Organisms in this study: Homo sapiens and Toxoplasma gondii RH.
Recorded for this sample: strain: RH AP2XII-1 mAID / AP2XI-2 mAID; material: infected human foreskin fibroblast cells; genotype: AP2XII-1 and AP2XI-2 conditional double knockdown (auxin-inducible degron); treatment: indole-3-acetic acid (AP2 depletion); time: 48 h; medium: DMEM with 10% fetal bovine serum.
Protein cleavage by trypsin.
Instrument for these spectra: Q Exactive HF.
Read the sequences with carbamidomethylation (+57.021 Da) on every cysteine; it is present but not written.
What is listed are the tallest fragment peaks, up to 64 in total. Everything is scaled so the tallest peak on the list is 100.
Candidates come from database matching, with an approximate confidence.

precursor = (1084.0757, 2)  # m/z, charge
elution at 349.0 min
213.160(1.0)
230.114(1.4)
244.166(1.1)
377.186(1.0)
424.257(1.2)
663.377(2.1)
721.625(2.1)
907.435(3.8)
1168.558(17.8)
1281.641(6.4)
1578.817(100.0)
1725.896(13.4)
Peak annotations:
b2 213.160
int(TQ) 230.114
b4-H2O 424.257
y5 663.377
y7 907.435
y9 1168.558
y10 1281.641
y13 1578.817
y14 1725.896
Likeliest peptide: VLTQFPSLLNFDELEFVR
Reliability: good
Molecular formula: C102H155N23O29
Precursor mass error: +0.3 ppm
Explained intensity: 97%
Backbone bonds with an ion: 7 of 17
Taxon: Toxoplasma gondii
Order not shown by the fragments: V1-L2, T3-Q4, P6-L8, N10-F11, D12-E13, L14-R18